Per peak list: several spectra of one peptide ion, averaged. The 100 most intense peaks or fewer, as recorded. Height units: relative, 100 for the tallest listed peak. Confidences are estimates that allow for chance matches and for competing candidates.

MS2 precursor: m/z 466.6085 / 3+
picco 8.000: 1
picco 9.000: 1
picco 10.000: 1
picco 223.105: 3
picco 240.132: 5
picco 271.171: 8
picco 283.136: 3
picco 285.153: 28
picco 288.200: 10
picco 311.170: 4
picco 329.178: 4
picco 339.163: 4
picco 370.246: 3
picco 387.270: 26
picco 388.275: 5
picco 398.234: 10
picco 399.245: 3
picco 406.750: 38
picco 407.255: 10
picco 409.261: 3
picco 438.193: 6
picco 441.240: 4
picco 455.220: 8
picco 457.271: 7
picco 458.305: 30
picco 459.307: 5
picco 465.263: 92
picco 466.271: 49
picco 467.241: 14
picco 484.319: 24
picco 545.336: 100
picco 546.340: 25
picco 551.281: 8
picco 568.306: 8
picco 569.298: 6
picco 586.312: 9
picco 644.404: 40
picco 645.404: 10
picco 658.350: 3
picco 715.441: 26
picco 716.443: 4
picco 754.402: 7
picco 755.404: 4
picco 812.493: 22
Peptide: NGLLSTPAVSAVIR - very high, 99%
Modifications: none
Elemental formula: C61H108N18O19
Intensity explained: 65%
Bonds covered: 10 of 13
Residues whose order the peaks leave open: N1-L3, I13-R14
Peaks accounted for:
545.336,y(5)
644.404,y(6)
406.750,y(8) 2+
458.305,y(4)
285.153,b(3)
387.270,y(3)
715.441,y(7)
546.340,y(5) 13C
812.493,y(8)
398.234,b(4)
288.200,y(2)
407.255,y(8) 2+ 13C
645.404,y(6) 13C
586.312,b(6)
271.171,y(2)-NH3
568.306,b(6)-H2O
754.402,b(8)
457.271,y(9) 2+
388.275,y(3) 13C
459.307,y(4) 13C
329.178,internal AVSA
716.443,y(7) 13C
755.404,b(8) 13C
370.246,y(3)-NH3
399.245,b(4) 13C

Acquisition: The specimen is from Zea mays. Fragmentation: CID.